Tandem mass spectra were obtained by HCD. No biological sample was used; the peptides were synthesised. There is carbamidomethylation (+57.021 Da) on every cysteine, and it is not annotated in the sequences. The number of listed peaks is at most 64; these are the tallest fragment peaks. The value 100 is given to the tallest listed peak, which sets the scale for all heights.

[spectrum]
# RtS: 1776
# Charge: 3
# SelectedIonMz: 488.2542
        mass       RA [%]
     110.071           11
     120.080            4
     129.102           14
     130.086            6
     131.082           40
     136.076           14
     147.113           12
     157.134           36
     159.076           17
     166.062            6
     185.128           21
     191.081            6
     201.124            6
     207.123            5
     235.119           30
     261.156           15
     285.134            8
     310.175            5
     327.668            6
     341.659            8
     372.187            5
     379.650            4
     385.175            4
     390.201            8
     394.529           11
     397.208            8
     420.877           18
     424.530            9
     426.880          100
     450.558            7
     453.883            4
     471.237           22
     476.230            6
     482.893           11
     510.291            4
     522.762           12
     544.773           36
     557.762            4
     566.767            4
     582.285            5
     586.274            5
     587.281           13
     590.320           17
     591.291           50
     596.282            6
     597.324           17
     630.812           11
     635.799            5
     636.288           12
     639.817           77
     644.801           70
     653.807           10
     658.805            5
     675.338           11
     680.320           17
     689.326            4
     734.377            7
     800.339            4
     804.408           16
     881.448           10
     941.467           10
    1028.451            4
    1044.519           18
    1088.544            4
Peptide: LAPHYFHSISYK
Estimated probability: 0.99
Monoisotopic mass: 1461.7405 Da; Bond coverage: 11 of 11; Neutral mass: 1461.741 Da
Assignments:
- 147.113: y1 +K
- 310.175: y2 +Y
- 397.208: y3 +S
- 510.291: y4 +I
- 597.324: y5 +S
- 734.377: y6 +H
- 881.448: y7 +F
- 1044.519: y8 +Y
- 522.762: y8(2+)
- 591.291: y9(2+) +H
- 394.529: y9(3+)
- 639.817: y10(2+) +P
- 426.880: y10(3+)
- 675.338: y11(2+) +A
- 450.558: y11(3+)
- 185.128: b2 +LA
- 129.102: y1-18
- 130.086: y1-17
- 582.285: y9-18(2+)
- 630.812: y10-18(2+)
- 157.134: a2
- 110.071: imm(H)
- 120.080: imm(F)
- 136.076: imm(Y)